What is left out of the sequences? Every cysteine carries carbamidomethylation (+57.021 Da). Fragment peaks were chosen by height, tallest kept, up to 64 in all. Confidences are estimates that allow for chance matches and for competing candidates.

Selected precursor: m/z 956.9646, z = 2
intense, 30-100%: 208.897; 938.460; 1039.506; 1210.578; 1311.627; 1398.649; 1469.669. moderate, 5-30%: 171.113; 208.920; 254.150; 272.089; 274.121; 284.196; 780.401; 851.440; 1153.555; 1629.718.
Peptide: AVICASTGNTSASAAAYAAR
Match confidence: firm
Alternative assignments: nothing close
Theoretical neutral mass: 1911.9109 Da | Precursor error: +2.0 ppm | Share of listed intensity explained: 80% | Bond coverage: 11 of 19 | From protein: Threonine synthase (RAM_40035, A0A9R0P581) | Species: Amycolatopsis mediterranei | Measured neutral mass: 1911.915 Da | Order not shown by the fragments: A1-V2, S13-R20
Assigned peaks: y(8) at 780.401 | y(9) at 851.440 | y(10) at 938.460 | y(11) at 1039.506 | y(12) at 1153.555 | y(13) at 1210.578 | y(14) at 1311.627 | y(15) at 1398.649 | y(16) at 1469.669 | y(17) at 1629.718 | b(2) at 171.113 | b(3) at 284.196 | int IC at 274.121

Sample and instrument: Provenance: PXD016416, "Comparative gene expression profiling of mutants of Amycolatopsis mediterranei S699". Sample organism: Amycolatopsis mediterranei S699. Sample details: material: cells. Proteins were digested with trypsin. Instrument for these spectra: Q Exactive.